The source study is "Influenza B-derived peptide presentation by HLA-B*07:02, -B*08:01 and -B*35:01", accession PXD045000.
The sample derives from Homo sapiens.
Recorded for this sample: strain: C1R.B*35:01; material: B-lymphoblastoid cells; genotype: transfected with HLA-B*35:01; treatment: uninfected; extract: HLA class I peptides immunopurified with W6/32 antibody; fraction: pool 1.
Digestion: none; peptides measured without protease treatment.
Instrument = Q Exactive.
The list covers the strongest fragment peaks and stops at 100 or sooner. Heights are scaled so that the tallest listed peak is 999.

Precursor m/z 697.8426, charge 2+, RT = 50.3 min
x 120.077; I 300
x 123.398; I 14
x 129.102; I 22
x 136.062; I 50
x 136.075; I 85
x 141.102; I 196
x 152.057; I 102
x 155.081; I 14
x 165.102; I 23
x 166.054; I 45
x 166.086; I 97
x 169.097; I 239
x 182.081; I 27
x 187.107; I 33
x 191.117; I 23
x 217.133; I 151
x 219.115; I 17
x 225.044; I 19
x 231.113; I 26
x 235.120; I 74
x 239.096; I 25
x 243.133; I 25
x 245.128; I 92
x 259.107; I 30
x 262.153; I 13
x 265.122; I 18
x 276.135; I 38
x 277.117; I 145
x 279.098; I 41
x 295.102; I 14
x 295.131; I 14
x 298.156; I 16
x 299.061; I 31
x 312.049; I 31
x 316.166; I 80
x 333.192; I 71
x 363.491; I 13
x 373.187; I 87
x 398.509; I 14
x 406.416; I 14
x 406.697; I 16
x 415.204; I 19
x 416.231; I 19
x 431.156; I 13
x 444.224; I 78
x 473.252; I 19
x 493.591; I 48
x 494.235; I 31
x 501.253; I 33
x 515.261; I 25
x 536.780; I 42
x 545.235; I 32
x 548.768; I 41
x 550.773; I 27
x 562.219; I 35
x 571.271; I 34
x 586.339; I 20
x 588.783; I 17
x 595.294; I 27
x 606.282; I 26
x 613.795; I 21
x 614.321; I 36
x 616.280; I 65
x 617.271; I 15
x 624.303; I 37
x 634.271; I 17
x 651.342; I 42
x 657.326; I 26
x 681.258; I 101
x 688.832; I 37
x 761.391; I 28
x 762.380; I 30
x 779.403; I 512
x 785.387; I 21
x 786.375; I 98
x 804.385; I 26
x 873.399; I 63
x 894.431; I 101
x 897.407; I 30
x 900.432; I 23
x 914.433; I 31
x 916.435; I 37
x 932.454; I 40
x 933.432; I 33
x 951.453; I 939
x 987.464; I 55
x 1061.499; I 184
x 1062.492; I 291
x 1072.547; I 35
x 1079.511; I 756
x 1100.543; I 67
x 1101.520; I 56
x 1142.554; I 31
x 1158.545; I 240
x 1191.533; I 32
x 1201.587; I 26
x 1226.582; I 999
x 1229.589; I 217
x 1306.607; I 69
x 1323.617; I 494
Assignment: APFQGDQRSLEF - 99%
Theoretical neutral mass: 1393.6626 Da
Mass error: +5.7 ppm
Explained intensity: 65%
Backbone bonds with an ion: 10 of 11
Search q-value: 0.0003
Organism: Homo sapiens
Measured neutral mass: 1393.671 Da
Residues whose order the peaks leave open: A1-P2
Matched peaks:
- 141.10: a2+
- 166.09: y1+
- 169.10: b2+
- 217.13: internal PF-CO
- 243.13: internal LE
- 245.13: internal PF
- 276.14: internal FQ
- 277.12: y2-H2O+
- 295.13: y2+
- 298.16: b3-H2O+
- 316.17: b3+
- 373.19: internal PFQ
- 416.23: a4+
- 444.22: b4+
- 494.24: b9++
- 545.24: internal PFQGD
- 550.77: b10++
- 613.80: y10++
- 651.34: y5+
- 688.83: parent-H2O++
- 761.39: y6-H2O+
- 762.38: y6-NH3+
- 779.40: y6+
- 894.43: y7+
- 900.43: b8+
- 951.45: y8+
- 987.46: b9+
- 1061.50: y9-H2O+
- 1062.49: y9-NH3+
- 1072.55: a10+
- 1079.51: y9+
- 1100.54: b10+
- 1226.58: y10+
- 1229.59: b11+
- 1306.61: y11-NH3+